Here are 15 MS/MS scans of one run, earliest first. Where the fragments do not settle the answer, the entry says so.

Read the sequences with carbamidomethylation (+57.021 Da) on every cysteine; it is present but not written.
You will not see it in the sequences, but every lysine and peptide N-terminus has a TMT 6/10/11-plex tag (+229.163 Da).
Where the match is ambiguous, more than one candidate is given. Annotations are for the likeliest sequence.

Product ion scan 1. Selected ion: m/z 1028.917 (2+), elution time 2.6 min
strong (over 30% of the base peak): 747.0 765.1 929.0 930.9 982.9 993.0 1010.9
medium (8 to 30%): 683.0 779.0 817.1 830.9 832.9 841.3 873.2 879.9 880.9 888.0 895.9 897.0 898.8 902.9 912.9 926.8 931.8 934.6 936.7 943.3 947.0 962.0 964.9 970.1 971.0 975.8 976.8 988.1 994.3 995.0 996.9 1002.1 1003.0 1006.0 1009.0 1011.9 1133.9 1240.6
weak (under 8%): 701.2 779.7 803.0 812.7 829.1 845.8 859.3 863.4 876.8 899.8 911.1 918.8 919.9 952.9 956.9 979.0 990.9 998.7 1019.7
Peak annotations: none made
Peptide call: unidentified

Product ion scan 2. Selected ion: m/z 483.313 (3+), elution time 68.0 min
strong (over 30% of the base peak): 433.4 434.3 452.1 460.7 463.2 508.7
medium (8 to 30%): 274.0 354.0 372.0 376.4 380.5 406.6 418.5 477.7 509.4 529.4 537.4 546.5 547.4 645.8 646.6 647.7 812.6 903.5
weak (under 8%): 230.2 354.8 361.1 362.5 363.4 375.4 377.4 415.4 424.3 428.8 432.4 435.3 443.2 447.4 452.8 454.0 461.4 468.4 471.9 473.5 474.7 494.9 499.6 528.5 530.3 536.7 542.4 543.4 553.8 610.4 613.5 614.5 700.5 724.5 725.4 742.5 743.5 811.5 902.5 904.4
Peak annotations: none made
Peptide call: unassigned

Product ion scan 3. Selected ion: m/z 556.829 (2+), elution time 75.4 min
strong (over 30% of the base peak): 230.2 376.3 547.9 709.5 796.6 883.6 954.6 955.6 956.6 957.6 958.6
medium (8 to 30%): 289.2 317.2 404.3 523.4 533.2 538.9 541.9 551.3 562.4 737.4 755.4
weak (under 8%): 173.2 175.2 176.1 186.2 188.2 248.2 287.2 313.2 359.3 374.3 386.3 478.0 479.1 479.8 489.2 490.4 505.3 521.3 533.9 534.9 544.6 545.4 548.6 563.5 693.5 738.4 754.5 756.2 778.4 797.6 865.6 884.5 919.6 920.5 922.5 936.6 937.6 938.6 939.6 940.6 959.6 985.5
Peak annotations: none made
Peptide call: not identified

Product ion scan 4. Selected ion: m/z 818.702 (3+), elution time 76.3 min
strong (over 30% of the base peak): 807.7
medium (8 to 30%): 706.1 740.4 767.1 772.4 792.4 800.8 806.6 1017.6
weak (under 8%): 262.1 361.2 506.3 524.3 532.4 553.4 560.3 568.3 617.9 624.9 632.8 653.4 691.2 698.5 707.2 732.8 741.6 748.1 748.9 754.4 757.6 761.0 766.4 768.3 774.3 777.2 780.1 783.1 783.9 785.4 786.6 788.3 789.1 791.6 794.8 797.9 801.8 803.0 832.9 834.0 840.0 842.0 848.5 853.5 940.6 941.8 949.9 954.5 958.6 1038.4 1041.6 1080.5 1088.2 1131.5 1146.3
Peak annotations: none made
Peptide call: no reliable match

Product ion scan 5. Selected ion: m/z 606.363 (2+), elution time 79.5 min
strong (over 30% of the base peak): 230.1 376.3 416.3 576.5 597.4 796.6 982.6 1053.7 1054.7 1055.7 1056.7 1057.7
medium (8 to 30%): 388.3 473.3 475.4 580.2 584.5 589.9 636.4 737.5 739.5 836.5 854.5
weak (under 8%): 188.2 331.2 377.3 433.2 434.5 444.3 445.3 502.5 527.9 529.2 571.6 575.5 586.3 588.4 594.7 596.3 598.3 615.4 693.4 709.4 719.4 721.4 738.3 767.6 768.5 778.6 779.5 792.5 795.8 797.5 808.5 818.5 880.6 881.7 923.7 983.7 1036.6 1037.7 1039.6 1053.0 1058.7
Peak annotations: none made
Peptide call: no confident match

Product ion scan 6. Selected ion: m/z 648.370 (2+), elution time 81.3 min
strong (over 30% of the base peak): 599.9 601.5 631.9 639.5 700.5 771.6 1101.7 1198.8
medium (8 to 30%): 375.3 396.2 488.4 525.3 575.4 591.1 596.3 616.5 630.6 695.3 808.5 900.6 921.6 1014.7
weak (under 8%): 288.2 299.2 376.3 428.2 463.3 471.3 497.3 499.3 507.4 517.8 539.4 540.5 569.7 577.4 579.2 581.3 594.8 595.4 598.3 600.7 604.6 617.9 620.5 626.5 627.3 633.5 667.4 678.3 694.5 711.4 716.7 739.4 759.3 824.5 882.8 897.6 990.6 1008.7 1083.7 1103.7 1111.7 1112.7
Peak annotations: none made
Peptide call: no confident match

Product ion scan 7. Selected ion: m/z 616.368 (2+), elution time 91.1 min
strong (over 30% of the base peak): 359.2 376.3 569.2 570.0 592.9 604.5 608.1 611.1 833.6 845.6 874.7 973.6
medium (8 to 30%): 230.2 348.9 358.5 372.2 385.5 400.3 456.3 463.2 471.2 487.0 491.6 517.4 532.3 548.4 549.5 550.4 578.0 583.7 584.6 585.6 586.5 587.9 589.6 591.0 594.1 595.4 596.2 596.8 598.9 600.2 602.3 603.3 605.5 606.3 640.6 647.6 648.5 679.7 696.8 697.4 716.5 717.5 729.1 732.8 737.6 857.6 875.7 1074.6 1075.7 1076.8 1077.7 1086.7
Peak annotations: none made
Peptide call: no reliable match

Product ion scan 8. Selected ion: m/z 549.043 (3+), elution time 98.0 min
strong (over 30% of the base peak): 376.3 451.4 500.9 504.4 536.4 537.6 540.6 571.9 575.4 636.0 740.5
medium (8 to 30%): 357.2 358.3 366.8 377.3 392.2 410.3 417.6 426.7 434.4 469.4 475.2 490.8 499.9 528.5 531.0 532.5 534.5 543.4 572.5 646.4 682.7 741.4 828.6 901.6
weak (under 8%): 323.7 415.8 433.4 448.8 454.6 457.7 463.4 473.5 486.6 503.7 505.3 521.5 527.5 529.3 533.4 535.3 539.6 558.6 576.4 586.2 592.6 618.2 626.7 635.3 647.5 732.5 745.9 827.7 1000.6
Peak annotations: none made
Peptide call: no confident match

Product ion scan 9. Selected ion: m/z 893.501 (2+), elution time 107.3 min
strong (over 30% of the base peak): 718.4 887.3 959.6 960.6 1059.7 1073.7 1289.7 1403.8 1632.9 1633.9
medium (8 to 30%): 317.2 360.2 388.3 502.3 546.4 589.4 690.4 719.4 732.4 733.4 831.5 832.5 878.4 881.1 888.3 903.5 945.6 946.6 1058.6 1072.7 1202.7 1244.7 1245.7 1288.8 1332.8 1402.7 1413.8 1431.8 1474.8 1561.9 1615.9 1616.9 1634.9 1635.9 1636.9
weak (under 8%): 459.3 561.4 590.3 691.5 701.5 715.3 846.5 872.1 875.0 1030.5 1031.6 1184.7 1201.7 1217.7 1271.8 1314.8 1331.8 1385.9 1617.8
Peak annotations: none made
Peptide call: no confident match

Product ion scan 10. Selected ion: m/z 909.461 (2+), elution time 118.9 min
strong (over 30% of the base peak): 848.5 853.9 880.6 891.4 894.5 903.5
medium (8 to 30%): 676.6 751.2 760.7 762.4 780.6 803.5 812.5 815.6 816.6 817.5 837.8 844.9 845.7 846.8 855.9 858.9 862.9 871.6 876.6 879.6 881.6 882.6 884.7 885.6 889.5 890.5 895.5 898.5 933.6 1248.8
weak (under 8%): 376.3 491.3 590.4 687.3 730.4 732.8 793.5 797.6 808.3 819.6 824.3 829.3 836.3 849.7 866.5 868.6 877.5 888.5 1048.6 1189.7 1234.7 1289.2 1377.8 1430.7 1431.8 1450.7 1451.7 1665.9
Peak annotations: none made
Peptide call: not identified

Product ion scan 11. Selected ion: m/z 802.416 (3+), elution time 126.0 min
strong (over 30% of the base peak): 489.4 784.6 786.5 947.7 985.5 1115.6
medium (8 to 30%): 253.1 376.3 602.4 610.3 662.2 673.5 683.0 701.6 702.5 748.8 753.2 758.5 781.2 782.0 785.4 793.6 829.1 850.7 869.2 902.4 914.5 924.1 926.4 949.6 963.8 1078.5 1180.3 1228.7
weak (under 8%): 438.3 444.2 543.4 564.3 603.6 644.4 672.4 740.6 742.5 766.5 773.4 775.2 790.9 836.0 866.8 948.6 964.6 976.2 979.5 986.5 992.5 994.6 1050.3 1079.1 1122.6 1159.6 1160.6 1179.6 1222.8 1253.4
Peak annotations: none made
Peptide call: none found

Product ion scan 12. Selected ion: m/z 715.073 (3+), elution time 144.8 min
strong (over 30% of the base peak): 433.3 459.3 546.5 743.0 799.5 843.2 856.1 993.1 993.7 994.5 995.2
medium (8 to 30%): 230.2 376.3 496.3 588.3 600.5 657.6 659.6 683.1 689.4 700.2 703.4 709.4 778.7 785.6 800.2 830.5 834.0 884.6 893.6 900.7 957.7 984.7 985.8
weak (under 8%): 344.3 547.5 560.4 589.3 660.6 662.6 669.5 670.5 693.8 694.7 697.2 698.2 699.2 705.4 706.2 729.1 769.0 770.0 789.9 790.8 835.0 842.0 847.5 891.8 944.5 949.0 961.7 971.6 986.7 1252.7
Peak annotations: none made
Peptide call: unidentified

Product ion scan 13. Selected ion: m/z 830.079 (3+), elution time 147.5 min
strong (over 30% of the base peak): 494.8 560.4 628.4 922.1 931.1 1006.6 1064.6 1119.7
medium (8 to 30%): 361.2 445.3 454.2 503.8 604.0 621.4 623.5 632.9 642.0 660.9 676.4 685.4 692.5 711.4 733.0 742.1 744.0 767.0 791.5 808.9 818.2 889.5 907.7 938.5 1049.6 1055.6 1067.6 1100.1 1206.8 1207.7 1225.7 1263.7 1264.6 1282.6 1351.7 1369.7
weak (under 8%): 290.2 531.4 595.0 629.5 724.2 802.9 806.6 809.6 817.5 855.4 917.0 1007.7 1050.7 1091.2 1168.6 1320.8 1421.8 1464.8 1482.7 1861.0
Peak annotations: 855.4 [y8]; 1320.8 [y12]; 660.9 [y12^2]; 1421.8 [y13 +T]; 711.4 [y13^2]; 503.8 [y14^3 +S]; 1064.6 [y20^2]; 361.2 [b1 +M]; 1067.6 [b8]; 1168.6 [b9 +T]; 817.5 [b13^2]; 1055.6 [y20-H2O^2]; 1049.6 [b8-H2O]; 1100.1 [b19-H2O^2]; 808.9 [b13-NH3^2 or b13-H2O^2]; 1050.7 [b8-H2O M+1]
Peptide call: MLANHALSTPHCACSPAPAPR - 0.30; alternatively none of these - 0.70

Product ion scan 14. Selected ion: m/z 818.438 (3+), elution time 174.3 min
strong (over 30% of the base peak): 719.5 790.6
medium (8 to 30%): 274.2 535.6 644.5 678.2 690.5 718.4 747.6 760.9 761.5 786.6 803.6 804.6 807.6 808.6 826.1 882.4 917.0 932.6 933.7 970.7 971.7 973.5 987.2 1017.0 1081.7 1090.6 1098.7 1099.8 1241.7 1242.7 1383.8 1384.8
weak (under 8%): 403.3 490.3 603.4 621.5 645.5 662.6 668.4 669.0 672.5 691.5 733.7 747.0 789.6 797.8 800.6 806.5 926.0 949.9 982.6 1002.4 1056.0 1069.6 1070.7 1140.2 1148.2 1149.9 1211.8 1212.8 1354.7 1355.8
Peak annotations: none made
Peptide call: unassigned

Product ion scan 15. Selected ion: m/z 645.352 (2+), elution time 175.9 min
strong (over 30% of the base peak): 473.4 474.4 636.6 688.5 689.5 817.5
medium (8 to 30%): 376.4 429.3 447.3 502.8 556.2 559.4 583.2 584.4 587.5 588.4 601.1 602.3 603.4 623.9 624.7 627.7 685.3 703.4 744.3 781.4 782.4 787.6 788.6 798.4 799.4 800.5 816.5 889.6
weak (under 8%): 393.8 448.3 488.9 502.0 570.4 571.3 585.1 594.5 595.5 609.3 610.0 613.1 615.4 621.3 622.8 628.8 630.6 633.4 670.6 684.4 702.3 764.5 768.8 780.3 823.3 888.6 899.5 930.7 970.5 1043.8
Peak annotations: none made
Peptide call: no peptide assigned

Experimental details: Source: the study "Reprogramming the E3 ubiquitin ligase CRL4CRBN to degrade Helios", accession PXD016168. Derived from Homo sapiens. Sample conditions: run type: fraction series; strain: Jurkat; material: cells; health: T-cell acute lymphoblastic leukemia cell line; time: 4 hours; tmt channels: vehicle (DMSO) x3, ALV1 1 µM, ALV2 1 µM; fraction: 17. The protease used was trypsin. The instrument was Orbitrap Fusion Lumos, and the fragmentation method was CID. MS2 resolution: low (0.5 m/z tolerance).